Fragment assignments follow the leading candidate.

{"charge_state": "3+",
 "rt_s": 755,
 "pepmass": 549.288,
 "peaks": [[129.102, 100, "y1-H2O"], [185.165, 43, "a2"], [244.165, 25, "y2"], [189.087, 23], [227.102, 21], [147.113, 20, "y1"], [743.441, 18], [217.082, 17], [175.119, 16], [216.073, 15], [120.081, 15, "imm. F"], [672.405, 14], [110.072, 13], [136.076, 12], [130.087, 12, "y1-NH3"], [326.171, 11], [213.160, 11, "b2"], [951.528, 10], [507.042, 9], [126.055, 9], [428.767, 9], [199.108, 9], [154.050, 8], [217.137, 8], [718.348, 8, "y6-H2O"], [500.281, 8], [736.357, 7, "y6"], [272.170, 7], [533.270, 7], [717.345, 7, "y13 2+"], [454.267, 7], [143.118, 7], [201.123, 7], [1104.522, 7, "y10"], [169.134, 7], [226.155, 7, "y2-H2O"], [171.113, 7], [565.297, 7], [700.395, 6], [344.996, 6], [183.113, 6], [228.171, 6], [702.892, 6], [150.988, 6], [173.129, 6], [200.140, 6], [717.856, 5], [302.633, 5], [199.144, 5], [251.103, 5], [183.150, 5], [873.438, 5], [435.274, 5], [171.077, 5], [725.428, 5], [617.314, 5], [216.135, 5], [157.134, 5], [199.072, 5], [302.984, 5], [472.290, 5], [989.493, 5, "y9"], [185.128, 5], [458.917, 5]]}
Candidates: {"LVNSKDGPVSFEQ(deam)PK": "highly likely"}
Monoisotopic mass: 1644.8359 Da
Protein: Ribulose bisphosphate carboxylase/oxygenase activase, chloroplastic (LOC100836073, I1IJ15)
Neutral mass: 1644.842 Da
Residues the ladder does not order: L1-V2, N3-K5, G7-V9, S10-Q13

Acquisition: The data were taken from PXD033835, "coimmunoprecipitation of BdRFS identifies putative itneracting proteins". The sample originates from Brachypodium distachyon. Sample details: material: leaf; health: healthy; extract: co-immunoprecipitation eluate, in-gel trypsin digest. The proteins had been digested by trypsin. Instrument and fragmentation method: Q Exactive HF, HCD.